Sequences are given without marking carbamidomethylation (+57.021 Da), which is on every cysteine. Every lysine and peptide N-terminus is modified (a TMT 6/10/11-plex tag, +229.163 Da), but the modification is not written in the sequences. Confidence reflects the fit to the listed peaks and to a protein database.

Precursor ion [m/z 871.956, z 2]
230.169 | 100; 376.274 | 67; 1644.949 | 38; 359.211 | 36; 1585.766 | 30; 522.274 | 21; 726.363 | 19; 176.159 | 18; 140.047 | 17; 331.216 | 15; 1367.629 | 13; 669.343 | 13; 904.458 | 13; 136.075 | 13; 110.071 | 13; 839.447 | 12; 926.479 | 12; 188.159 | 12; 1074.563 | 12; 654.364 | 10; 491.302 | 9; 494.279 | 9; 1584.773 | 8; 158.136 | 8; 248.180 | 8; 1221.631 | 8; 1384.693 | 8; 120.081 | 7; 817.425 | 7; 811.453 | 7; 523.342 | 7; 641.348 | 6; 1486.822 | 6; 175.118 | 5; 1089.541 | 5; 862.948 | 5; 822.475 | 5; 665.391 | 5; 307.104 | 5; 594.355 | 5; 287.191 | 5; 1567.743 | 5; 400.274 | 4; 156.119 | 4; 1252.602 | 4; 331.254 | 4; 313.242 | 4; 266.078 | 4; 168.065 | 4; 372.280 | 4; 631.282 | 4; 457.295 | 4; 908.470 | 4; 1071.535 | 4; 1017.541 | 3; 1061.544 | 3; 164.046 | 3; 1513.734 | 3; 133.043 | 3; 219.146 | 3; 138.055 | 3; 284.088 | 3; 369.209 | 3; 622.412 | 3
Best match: EYFGLSYYDK
Probability correct: 99%
PTMs: only the fixed ones
Chemical formula: C78[13C]8H121N13[15N]2O23
Explained intensity: 63%
Species: Nematostella vectensis
Neutral mass: 1741.897 Da
Stretches of unproven order: none
Peak annotations:
m/z 120.081: imm F
m/z 136.075: imm Y
m/z 230.169: intact tag
m/z 331.216: a1
m/z 359.211: b1
m/z 376.274: y1
m/z 491.302: y2
m/z 494.279: a2
m/z 522.274: b2
m/z 641.348: a3
m/z 654.364: y3
m/z 669.343: b3
m/z 726.363: b4
m/z 811.453: a5
m/z 817.425: y4
m/z 839.447: b5
m/z 862.948: precursor-H2O²⁺
m/z 904.458: y5
m/z 908.470: b6-H2O
m/z 926.479: b6
m/z 1017.541: y6
m/z 1061.544: a7
m/z 1071.535: b7-H2O
m/z 1074.563: y7
m/z 1089.541: b7
m/z 1221.631: y8
m/z 1252.602: b8
m/z 1367.629: b9
m/z 1384.693: y9

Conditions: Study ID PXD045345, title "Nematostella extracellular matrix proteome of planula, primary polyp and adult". The sample analysed here came from Nematostella vectensis. The proteins had been digested by trypsin. Mass spectrometer: Q Exactive.